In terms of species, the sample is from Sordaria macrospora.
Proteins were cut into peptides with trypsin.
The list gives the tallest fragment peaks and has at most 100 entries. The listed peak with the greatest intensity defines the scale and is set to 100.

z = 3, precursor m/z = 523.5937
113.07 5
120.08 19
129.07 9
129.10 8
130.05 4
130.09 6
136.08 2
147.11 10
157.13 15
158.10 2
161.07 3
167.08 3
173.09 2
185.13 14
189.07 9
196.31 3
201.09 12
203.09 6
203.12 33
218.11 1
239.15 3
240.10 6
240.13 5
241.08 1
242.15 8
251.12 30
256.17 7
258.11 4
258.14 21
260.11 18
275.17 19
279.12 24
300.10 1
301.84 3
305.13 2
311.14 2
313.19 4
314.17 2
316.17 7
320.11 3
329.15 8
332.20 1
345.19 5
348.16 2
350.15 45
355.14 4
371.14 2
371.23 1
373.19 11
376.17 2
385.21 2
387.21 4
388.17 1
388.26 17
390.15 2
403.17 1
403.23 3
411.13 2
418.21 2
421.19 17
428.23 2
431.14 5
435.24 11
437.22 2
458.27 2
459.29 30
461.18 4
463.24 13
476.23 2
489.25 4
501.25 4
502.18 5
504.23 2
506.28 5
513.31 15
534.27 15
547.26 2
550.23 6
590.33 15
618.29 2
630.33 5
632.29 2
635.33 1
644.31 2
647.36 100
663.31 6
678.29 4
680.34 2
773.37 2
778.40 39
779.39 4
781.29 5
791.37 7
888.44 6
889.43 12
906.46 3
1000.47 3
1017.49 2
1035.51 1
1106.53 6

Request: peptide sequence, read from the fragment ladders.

From precursor m/z 523.5937 and charge 3+, the neutral mass comes to 1567.759 Da.

Starting from water plus a proton (19.018), the y series reads from the C-terminus:
y1 147.11: +128.09 = K
y2 275.17: +128.06 = Q
y3 388.26: +113.09 = L/I
y4 459.29: +71.03 = A
y5 590.33: +131.04 = M
y6 647.36: +57.03 = G
y7 778.40: +131.04 = M
y8 906.46: +128.06 = Q
y9 1035.51: +129.05 = E
y10 1106.53: +71.02 = A
Whole peptide (MH+) minus the last y ion: 462.24 = a stretch of undetermined residues

From a start of one proton (1.007), the b ions read from the N-terminal end:
b2 279.12: +278.11 = a gap (could be F + M, in either order)
b3 350.15: +71.03 = A
b4 463.24: +113.09 = L/I
b5 534.27: +71.03 = A
b6 663.31: +129.04 = E
b7 791.37: +128.06 = Q

Partial sequence: <gap 278.11>ALAEQMGMALQK. Mass does not tell L from I, so L stands for either.

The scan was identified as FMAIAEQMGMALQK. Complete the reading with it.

278.11 Da is FM, whose residues add up to 278.109.
Peptide mass: 1567.756 Da (calculated).

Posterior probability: 99%
Fragment matches: 120.08 (imm. F); 129.10 (y1-H2O+); 130.09 (y1-NH3+); 147.11 (y1+); 157.13 (int(AI-CO)); 161.07 (int(MG-CO)); 173.09 (int(AE-CO)); 185.13 (int(AI)); 189.07 (int(MG)); 201.09 (int(AE)); 203.09 (int(MA)); 240.10 (int(EQ-H2O)); 242.15 (int(LQ)); 251.12 (a2+); 256.17 (int(AIA)); 258.11 (int(EQ)); 258.14 (y2-NH3+); 260.11 (int(QM)); 275.17 (y2+); 279.12 (b2+); 311.14 (int(AEQ-H2O)); 313.19 (int(ALQ)); 314.17 (int(IAE)); 316.17 (int(MAI)); 320.11 (int(MGM)); 329.15 (int(AEQ)); 350.15 (b3+); 371.23 (y3-NH3+); 373.19 (int(GMAL)); 385.21 (int(AIAE)); 387.21 (int(MAIA)); 388.26 (y3+); 435.24 (a4+); 459.29 (y4+); 463.24 (b4+); 506.28 (a5+); 534.27 (b5+); 590.33 (y5+); 630.33 (y6-NH3+); 635.33 (a6+); 647.36 (y6+); 663.31 (b6+); 773.37 (b7-H2O+); 778.40 (y7+); 791.37 (b7+); 889.43 (y8-NH3+); 906.46 (y8+); 1017.49 (y9-H2O+); 1035.51 (y9+); 1106.53 (y10+)